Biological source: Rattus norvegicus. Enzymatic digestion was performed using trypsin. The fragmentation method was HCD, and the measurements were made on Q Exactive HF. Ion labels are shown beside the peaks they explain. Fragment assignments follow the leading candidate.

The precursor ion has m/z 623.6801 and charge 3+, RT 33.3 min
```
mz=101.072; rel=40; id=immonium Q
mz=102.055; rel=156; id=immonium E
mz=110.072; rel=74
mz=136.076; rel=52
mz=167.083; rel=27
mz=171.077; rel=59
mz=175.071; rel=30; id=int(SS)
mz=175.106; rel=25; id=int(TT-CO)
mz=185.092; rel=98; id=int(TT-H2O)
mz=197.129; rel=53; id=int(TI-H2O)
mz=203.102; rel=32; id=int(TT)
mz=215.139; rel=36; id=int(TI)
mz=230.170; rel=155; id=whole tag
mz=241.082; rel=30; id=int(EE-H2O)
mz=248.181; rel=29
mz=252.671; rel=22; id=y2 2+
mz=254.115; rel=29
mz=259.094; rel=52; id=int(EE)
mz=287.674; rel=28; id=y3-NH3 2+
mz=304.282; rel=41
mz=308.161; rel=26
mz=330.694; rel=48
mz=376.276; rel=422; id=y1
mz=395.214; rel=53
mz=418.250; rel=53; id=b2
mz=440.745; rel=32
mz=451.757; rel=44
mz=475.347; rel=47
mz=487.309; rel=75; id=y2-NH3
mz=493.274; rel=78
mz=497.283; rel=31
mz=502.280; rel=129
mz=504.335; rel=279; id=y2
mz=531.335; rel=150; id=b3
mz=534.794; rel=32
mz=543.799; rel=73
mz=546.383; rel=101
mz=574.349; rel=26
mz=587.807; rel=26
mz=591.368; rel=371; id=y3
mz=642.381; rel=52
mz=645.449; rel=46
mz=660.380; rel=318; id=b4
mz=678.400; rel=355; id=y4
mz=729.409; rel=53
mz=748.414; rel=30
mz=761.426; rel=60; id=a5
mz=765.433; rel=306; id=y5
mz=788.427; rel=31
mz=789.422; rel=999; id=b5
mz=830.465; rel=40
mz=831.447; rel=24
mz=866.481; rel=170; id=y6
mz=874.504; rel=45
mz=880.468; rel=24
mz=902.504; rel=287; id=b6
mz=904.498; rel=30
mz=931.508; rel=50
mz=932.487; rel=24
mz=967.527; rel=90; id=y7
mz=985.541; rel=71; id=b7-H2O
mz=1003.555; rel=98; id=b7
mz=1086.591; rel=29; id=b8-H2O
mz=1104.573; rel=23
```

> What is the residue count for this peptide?
Peptide length = 13 residues.

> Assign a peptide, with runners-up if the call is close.
(+229.16)-STIEEITTSSSQK(+229.16)
Estimated probability: 99%
Could also be: none in contention

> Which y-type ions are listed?
y1, y2, y3, y4, y5, y6 and y7.